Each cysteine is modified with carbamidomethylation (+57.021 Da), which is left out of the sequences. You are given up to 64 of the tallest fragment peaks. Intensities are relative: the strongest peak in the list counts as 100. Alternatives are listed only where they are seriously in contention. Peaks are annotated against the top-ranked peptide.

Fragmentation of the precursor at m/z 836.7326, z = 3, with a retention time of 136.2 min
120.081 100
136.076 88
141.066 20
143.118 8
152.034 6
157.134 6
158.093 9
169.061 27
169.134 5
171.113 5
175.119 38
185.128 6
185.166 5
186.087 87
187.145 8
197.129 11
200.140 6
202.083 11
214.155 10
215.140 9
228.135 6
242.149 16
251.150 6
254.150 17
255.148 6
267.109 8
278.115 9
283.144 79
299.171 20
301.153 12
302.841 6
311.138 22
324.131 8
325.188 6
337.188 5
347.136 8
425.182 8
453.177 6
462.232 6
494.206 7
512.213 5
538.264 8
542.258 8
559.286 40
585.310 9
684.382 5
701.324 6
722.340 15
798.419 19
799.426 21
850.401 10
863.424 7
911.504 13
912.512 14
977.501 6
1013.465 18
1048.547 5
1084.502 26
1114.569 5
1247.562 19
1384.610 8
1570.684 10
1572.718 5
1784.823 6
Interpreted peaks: imm F (120.08), imm Y (136.08), int. LG-CO (143.12), y1-NH3 (158.09), int. LG (171.11), y1 (175.12), int. IT-CO (187.15), int. IT-H2O (197.13), int. NS (202.08), int. IT (215.14), int. EH (267.11), int. YN (278.12), a2 (283.14), b2 (311.14), int. GEH (324.13), b3 (425.18), y4 (462.23), b4-H2O (494.21), b4 (512.21), y5-NH3 (542.26), y5 (559.29), y6 (722.34), y7 (850.40), b9-H2O (977.50), y8 (1013.47), y9 (1084.50), y10 (1247.56), y11 (1384.61), y13 (1570.68), y15 (1784.82)
Best hit: FYNSVITLGEHYAYQYPATDR
Certainty: firm
Other possibilities: none close
Modified residues: none
Chemical formula: C116H162N28O35
Theoretical neutral mass: 2507.1757 Da
Mass error: +0.1 ppm
Explained intensity: 60%
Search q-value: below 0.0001
Species: Proteus mirabilis
Stretches of unproven order: F1-Y2, V5-I6, T7-L8, G9-E10, A18-D20

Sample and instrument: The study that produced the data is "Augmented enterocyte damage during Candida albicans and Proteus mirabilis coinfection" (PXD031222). The study covers Candida albicans and Proteus mirabilis HI4320. Protein cleavage by trypsin. The instrument in this experiment was Q Exactive HF.